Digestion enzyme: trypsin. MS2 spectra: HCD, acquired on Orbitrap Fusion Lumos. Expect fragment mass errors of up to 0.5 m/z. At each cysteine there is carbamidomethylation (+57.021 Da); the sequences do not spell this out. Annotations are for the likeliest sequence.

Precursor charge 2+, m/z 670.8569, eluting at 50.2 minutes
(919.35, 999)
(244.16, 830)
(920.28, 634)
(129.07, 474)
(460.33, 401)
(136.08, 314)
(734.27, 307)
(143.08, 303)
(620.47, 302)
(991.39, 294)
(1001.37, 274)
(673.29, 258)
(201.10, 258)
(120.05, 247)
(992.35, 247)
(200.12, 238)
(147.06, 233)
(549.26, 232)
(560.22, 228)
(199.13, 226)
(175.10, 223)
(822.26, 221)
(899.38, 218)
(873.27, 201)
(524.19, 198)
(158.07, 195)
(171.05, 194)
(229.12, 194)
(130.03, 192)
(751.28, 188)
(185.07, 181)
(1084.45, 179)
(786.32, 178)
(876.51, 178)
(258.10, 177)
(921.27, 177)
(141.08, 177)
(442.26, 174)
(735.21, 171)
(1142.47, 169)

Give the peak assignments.
y1-H2O (129.07), y1 (147.06), a2 (171.05), b2 (199.13), y2 (244.16), b5 (442.26), y6 (560.22), y13++ (620.47), y7 (673.29), y8 (786.32), y9 (899.38), y12 (1142.47)

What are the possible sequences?
TPGGELILGGSDPK (prob. 99%)

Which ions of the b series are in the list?
b2 and b5.

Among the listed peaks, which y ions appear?
y1, y2, y6, y7, y8, y9, y12 and y13.